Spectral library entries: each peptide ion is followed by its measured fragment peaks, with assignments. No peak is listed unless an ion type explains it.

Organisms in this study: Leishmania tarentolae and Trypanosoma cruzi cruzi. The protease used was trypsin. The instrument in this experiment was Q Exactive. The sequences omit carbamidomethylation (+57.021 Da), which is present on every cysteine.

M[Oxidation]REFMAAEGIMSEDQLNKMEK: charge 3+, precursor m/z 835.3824
```text
201.0869; 10 [int AE]
217.0816; 7 [int SE]
219.0800; 5 [int MS]
244.0942; 5 [int DQ]
258.1086; 13 [int AEG]
258.1450; 10 [y2-H2O]
276.1552; 16 [y2]
329.1446; 5 [int AAEG]
348.1197; 7 [int MSE]
357.1738; 5 [int DQL]
389.1843; 4 [y3-H2O]
391.6702; 4 [b6^2+]
407.1956; 16 [y3]
445.7384; 4 [y7^2+]
463.1501; 5 [int MSED]
491.7066; 4 [b8^2+]
520.2170; 7 [b9^2+]
535.2903; 10 [y4]
580.2570; 5 [b4]
611.2867; 6 [y10^2+]
649.3382; 24 [y5]
711.2985; 20 [b5]
762.4188; 15 [y6]
782.3325; 27 [b6]
789.3735; 5 [b7-CH4SO]
853.3662; 29 [b7]
873.4512; 9 [y7-NH3]
890.4705; 12 [y7]
918.4128; 11 [b8-CH4SO]
975.4407; 20 [b9-CH4SO]
982.4121; 21 [b8]
1005.5085; 20 [y8]
1039.4349; 100 [b9]
1088.5216; 11 [b10-CH4SO]
1134.5294; 18 [y9]
1152.5208; 36 [b10]
1219.5670; 7 [b11-CH4SO]
1221.5815; 54 [y10]
1283.5493; 9 [b11]
1352.6259; 43 [y11]
1522.7113; 8 [y13]
```
P(correct): 0.90
Next best: MREFM[Oxidation]AAEGIMSEDQLNKMEK (0.05)

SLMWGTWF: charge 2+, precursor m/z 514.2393
```text
74.0606; 2 [immonium T]
86.0967; 13 [immonium L/I]
104.0530; 28 [immonium M]
120.0808; 100 [immonium F]
159.0914; 92 [immonium W]
166.0860; 91 [y1]
173.1282; 80 [a2]
201.1230; 35 [b2]
244.1081; 4 [int WG]
260.1383; 4 [int TW-CO]
270.1228; 2 [int TW-H2O]
288.1331; 6 [int TW]
290.1320; 9 [int MW-CO]
314.1522; 2 [b3-H2O]
318.1263; 11 [int MW]
327.1443; 15 [int WGT-H2O]
332.1633; 7 [b3]
345.1547; 9 [int WGT]
352.1646; 9 [y2]
375.1476; 4 [int MWG]
476.1960; 4 [int MWGT]
492.2207; 2 [y4-H2O]
500.2338; 1 [b4-H2O]
518.2412; 3 [b4]
531.2352; 1 [int WGTW]
658.3005; 3 [b6-H2O]
```
P(correct): 0.99

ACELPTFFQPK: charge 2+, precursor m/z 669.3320
```text
101.0712; 3 [immonium Q]
102.0550; 15 [immonium E]
120.0809; 5 [immonium F]
129.1022; 10 [y1-H2O]
130.0867; 3 [y1-NH3]
133.0427; 4 [immonium C(cam)]
147.1122; 5 [y1]
181.0970; 3 [int PT-H2O]
199.1076; 4 [int PT]
204.0797; 21 [a2]
232.0746; 69 [b2]
243.1335; 3 [int EL]
244.1653; 25 [y2]
262.0834; 3 [int CE-CO]
290.0804; 15 [int CE]
295.1414; 3 [int FF]
328.1648; 8 [int PTF-H2O]
346.1742; 10 [int PTF]
354.2137; 8 [y3-H2O]
355.1978; 11 [y3-NH3]
361.1167; 72 [b3]
372.2242; 9 [y3]
403.1640; 12 [int CEL]
423.2038; 4 [int FFQ]
432.7336; 9 [y7^2+]
474.1976; 4 [b4]
493.2439; 8 [int PTFF]
519.2916; 10 [y4]
621.3034; 23 [int PTFFQ]
666.3587; 5 [y5]
767.4084; 5 [y6]
846.4434; 4 [y7-H2O]
864.4597; 100 [y7]
977.5419; 18 [y8]
1106.5825; 19 [y9]
```
P(correct): 0.99

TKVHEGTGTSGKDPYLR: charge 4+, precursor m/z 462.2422
```text
175.1185; 13 [y1]
274.6630; 19 [y4^2+]
288.2031; 10 [y2]
329.2203; 4 [b3]
433.5482; 4 [b13^3+]
451.2690; 18 [y3]
466.2796; 5 [b4]
468.2482; 5 [y8^2+]
506.5838; 6 [y14^3+]
531.2919; 4 [y4-NH3]
539.6046; 8 [y15^3+]
547.2875; 4 [y10^2+]
548.3196; 100 [y4]
626.3187; 5 [y12^2+]
663.3467; 19 [y5]
690.8483; 6 [y13^2+]
848.4600; 7 [y7]
935.4987; 5 [y8]
```
P(correct): 0.99